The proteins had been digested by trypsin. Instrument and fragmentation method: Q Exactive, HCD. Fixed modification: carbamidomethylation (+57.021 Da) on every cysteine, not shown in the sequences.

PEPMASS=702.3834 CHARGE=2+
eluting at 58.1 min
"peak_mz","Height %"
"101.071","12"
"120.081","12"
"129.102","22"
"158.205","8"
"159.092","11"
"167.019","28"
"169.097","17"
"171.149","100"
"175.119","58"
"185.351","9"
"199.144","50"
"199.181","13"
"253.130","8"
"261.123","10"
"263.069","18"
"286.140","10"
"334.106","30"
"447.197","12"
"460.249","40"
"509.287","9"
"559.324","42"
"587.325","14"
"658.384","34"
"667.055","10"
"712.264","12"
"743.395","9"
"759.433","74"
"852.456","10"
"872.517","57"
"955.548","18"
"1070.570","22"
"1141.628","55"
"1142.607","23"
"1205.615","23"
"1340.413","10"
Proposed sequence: VVADM(+15.99)LTVVGIDR [near certain]
Modified residues: oxidation on M5
Formula: C60H106N16O20S
Calculated monoisotopic mass: 1402.7490 Da
Bonds covered: 7 of 12
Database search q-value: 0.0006
Neutral mass: 1402.752 Da
Labelled peaks: [(171.149, "a2"), (175.119, "y1"), (199.144, "b2"), (261.123, "int(M(+15.99)L)"), (263.069, "int(DM(+15.99))"), (286.140, "int(VAD)"), (334.106, "int(ADM(+15.99))"), (460.249, "y4"), (559.324, "y5"), (658.384, "y6"), (759.433, "y7"), (872.517, "y8"), (955.548, "y9-CH4SO"), (1205.615, "y11")]